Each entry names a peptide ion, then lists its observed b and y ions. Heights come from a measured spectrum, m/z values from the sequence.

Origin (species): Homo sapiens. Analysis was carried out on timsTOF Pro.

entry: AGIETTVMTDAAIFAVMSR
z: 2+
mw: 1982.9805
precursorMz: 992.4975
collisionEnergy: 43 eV
mz: [242.150,371.193,563.297,573.288,672.356,710.365,894.487,904.444,965.524,1080.551,1090.509,1181.598,1312.639]
h: [64,80,62,58,65,47,47,42,59,30,65,69,100]
annotation: ["b(3)","b(4)","y(5)","b(6)","b(7)","y(6)","y(8)","b(9)","y(9)","y(10)","b(11)","y(11)","y(12)"]

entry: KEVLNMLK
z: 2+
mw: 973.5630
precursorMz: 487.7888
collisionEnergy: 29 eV
mz: [357.213,470.297,505.280,584.340,618.364,715.381,717.433,828.465,846.475]
h: [75,57,55,64,66,31,100,62,58]
annotation: ["b(3)","b(4)","y(4)","b(5)","y(5)","b(6)","y(6)","b(7)","y(7)"]

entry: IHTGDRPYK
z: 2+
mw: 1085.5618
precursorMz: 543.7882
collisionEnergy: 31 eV
mz: [251.150,407.229,563.330,678.357,680.347,735.378,836.426,940.464,973.485]
h: [41,43,32,27,24,58,100,31,18]
annotation: ["b(2)","y(3)","y(4)","y(5)","b(6)","y(6)","y(7)","b(8)","y(8)"]

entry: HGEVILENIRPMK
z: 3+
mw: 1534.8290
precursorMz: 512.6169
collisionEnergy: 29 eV
mz: [324.130,375.206,423.199,444.242,500.784,531.307,536.283,557.326,581.322,644.391,649.367,695.369,758.434,778.409,887.477,1000.561,1113.645,1212.713]
h: [25,42,61,38,42,26,70,43,43,24,21,36,100,28,40,22,22,18]
annotation: ["b(3)","y(3)","b(4)","y(7) 2+","y(8) 2+","y(4)","b(5)","y(9) 2+","b(10) 2+","y(5)","b(6)","b(12) 2+","y(6)","b(7)","y(7)","y(8)","y(9)","y(10)"]

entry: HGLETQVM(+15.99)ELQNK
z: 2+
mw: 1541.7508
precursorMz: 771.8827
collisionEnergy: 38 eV
mz: [261.156,437.214,502.298,631.341,765.389,778.376,877.445,1041.467,1106.551,1154.551,1282.610,1396.653,1405.699]
h: [58,68,100,54,80,92,80,94,49,79,32,49,38]
annotation: ["y(2)","b(4)","y(4)","y(5)","b(7)","y(6)","y(7)","b(9)","y(9)","b(10)","b(11)","b(12)","y(12)"]

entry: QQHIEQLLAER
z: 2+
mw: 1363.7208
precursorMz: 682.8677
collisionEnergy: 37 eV
mz: [304.162,375.199,394.183,488.283,601.367,636.310,729.425,858.468,971.552,1108.611]
h: [86,100,50,47,67,54,73,60,63,52]
annotation: ["y(2)","y(3)","b(3)","y(4)","y(5)","b(5)","y(6)","y(7)","y(8)","y(9)"]

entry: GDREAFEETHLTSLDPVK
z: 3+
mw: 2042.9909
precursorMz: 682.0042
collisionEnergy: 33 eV
mz: [343.234,458.261,505.287,555.811,571.345,586.752,643.294,658.377,676.305,693.818,737.334,759.425,793.876,805.348,851.389,872.509,899.916,934.390,949.450,1035.438,1172.497]
h: [100,37,92,81,44,52,51,43,84,61,71,59,81,29,77,64,75,32,43,23,35]
annotation: ["y(3)","y(4)","y(9) 2+","y(10) 2+","y(5)","b(10) 2+","b(11) 2+","y(6)","b(6)","b(12) 2+","b(13) 2+","y(7)","b(14) 2+","b(7)","b(15) 2+","y(8)","b(16) 2+","b(8)","b(17) 2+","b(9)","b(10)"]

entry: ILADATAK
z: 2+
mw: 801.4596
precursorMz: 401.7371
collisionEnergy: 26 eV
mz: [319.198,390.235,505.262,576.299,689.383]
h: [54,31,33,100,98]
annotation: ["y(3)","y(4)","y(5)","y(6)","y(7)"]

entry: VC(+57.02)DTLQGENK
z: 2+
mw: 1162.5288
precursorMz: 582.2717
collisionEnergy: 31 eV
mz: [375.133,447.220,476.181,575.278,688.362,789.410,904.437,1064.468]
h: [42,73,38,52,43,65,100,37]
annotation: ["b(3)","y(4)","b(4)","y(5)","y(6)","y(7)","y(8)","y(9)"]